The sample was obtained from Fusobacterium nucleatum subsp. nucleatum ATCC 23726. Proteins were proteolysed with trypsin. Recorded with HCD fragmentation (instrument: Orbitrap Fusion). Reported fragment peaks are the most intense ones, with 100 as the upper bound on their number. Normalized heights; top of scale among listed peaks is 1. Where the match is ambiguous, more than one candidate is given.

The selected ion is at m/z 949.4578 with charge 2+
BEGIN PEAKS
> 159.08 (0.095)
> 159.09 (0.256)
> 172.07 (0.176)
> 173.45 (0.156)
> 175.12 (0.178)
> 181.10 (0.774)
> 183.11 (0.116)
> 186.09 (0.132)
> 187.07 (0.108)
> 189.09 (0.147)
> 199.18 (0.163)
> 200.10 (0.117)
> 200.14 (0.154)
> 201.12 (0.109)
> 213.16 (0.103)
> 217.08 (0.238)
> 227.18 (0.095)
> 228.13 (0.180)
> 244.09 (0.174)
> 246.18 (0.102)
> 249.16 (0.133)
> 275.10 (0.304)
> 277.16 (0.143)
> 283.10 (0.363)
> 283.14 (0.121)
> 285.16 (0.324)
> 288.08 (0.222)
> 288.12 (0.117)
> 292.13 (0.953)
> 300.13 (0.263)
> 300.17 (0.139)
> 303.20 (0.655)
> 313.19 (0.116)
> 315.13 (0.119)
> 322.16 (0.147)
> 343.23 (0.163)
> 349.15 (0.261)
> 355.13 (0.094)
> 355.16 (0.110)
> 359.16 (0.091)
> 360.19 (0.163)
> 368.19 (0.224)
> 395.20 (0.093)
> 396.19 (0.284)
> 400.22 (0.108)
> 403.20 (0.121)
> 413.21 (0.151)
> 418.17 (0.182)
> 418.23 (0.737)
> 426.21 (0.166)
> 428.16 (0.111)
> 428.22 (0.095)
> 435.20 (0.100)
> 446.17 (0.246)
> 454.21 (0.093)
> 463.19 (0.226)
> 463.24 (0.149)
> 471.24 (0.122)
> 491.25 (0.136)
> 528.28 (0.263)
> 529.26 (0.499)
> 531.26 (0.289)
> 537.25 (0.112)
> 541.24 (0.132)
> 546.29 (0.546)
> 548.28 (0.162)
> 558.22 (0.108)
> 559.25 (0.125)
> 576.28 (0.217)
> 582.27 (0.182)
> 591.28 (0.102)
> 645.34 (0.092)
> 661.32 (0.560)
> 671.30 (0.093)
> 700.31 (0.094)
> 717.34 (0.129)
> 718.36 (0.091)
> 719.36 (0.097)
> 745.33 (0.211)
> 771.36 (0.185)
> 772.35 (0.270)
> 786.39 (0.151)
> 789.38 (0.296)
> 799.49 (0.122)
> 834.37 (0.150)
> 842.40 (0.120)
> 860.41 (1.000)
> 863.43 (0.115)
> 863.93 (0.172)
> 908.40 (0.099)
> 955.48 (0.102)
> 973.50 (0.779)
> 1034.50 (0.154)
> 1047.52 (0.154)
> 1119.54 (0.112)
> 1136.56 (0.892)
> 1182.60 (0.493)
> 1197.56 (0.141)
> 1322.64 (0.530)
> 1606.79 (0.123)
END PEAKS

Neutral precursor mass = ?
A neutral mass of 1896.901 Da follows from (m/z − 1.00728) × 2.

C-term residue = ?
Lysine [K].

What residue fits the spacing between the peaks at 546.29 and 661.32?
Taking the difference yields 115.03, in agreement with aspartate (D), residue mass 115.03.

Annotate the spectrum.
y2 (246.18), y3 (303.20), y5 (546.29), y6 (661.32), y7 (789.38), y8 (860.41), y9 (973.50), y10 (1136.56), y11 (1322.64), y12++ (718.36), y14 (1606.79), b2 (292.13), b3 (349.15), b4 (463.19), b5 (576.28), y4-NH3 (400.22), y5-H2O (528.28), y5-NH3 (529.26), y7-H2O (771.36), y7-NH3 (772.35), y8-H2O (842.40), y9-H2O (955.48), y10-NH3 (1119.54), b2-NH3 (275.10), b4-NH3 (446.17), b5-NH3 (559.25), b6-NH3 (745.33), b7-NH3 (908.40), a4 (435.20), a5 (548.28), int. GN (172.07), int. QG (186.09), int. AQ (200.10), int. NI-CO (200.14), int. NI (228.13), int. QD (244.09), int. YL-CO (249.16), int. YL (277.16), int. GNI (285.16), int. QGN (300.13), int. IW (300.17), int. LAQ (313.19), int. AQD (315.13), int. QGNI (413.21), int. LAQD (428.22), int. IWY (463.24), int. GNIW (471.24), imm W (159.09)

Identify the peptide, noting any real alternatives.
  YQGNIWYLAQDENGVK (near certain)

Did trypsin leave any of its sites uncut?
Zero.

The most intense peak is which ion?
m/z 860.41 represents y8, namely the last 8 residues (AQDENGVK), charge 1+.

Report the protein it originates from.
SH3 domain-containing protein (DNF10_04130, A0A323UAN8), residues 106 to 121 (shared; other genes: 1).